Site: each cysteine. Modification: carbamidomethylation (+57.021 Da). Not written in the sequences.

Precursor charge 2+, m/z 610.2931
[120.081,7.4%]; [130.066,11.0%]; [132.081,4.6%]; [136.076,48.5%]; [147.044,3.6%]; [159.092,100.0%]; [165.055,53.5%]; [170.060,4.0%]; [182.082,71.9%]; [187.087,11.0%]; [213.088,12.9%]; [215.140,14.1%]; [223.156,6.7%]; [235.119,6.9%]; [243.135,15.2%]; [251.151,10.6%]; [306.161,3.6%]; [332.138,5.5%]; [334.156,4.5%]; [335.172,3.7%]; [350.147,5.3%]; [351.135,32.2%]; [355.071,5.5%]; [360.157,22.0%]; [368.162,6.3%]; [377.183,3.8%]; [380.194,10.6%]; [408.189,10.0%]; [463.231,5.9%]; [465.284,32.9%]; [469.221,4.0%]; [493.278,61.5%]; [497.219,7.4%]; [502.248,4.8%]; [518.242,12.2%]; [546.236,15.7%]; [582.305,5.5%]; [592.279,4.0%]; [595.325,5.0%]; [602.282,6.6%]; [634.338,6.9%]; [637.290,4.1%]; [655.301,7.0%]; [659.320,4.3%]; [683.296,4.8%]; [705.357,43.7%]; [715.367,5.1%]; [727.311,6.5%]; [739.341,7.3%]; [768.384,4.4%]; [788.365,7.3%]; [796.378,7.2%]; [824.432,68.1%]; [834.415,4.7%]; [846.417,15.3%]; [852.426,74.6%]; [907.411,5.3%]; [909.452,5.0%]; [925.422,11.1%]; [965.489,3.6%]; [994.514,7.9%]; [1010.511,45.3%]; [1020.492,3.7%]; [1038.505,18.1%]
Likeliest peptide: LEIHPDFWY 98%
Formula: C61H78N12O15
Monoisotopic mass: 1218.5710 Da
Explained intensity: 71%
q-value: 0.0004
Protein: Peptidase S1 domain-containing protein (g.13647, A0A1B6EV87)
Protein positions: 112-120
Observed mass: 1218.572 Da
Cleavage: one end was not made by the enzyme
Residues whose order the peaks leave open: L1-E2, I3-H4, P5-D6
Ion assignments:
120.081  immonium F
136.076  immonium Y
159.092  immonium W
182.082  y1
213.088  PD internal
215.140  a2
223.156  IH-CO internal
235.119  HP internal
243.135  b2
251.151  IH internal
306.161  FW-CO internal
334.156  FW internal
350.147  HPD internal
360.157  PDF internal
368.162  y2
380.194  EIH internal
463.231  IHPD internal
465.284  a4
493.278  b4
497.219  y3-H2O
546.236  PDFW internal
705.357  b6
727.311  y5
824.432  a7
834.415  b7-H2O
852.426  b7
1010.511  a8
1020.492  b8-H2O
1038.505  b8

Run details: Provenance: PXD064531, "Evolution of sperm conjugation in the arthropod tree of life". The sample: organism: Cuerna striata; material: spermatostyles (pooled from several males); extract: SDS-PAGE gel slice, in-gel tryptic digest; fraction: gel slice 3. The digesting enzyme was trypsin. Mass spectrometer used: Orbitrap Fusion Lumos.